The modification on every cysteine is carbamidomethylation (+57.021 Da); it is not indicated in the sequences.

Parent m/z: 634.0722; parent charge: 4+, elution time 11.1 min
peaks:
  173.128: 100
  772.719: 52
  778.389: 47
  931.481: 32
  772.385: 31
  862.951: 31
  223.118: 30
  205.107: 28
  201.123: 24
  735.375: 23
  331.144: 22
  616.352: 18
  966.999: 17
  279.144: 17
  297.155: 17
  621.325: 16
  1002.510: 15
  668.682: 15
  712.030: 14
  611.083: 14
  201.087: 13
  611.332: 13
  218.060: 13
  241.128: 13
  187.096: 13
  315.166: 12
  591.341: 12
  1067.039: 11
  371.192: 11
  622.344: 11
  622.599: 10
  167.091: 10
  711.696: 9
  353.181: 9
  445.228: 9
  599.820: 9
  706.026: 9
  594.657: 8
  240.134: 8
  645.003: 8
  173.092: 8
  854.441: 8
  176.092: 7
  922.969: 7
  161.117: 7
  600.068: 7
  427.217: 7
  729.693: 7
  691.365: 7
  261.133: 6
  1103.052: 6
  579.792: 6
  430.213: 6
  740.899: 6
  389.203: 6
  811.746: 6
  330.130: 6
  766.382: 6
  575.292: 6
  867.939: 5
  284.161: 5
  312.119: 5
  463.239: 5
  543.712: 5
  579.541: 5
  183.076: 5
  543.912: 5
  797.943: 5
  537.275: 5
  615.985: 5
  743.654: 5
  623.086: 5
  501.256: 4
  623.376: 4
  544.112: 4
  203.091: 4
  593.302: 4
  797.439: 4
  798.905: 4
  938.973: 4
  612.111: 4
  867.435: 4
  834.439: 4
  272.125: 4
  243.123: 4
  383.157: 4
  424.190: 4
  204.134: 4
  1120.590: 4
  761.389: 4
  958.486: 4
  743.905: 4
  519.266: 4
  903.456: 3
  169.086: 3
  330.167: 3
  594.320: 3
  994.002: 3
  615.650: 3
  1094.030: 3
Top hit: TVEAEAAHGTVTRHFRFYQQGK
How sure: good
Modifications: none
Chemical formula: C112H169N35O33
Bonds covered: 10 of 21
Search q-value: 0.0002
Protein match: Isocitrate dehydrogenase [NADP] (Idh, B7Z0E0)
Residues: 363-384
Fragment assignments:
ion	m/z
y(2)	204.13
y(8)^2	537.28
y(13)^2	834.44
y(14)^2	862.95
y(15)^2	931.48
y(15)^3	621.33
y(16)^2	967.00
y(16)^3	645.00
y(17)^2	1002.51
y(17)^3	668.68
y(18)^2	1067.04
y(18)^3	711.70
y(19)^3	735.38
y(20)^3	778.39
b(2)	201.12
b(3)	330.17
y(3)-NH3	315.17
y(14)-NH3^2	854.44
y(15)-NH3^2	922.97
y(16)-NH3^2	958.49
y(17)-NH3^2	994.00
a(2)	173.13
internal AEA	272.13
internal EAE-H2O	312.12
internal EAE	330.13
y(18)^3 13C	712.03

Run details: Organism of origin: Drosophila melanogaster. The digest was prepared with trypsin. MS2 spectra: HCD, acquired on Orbitrap Eclipse.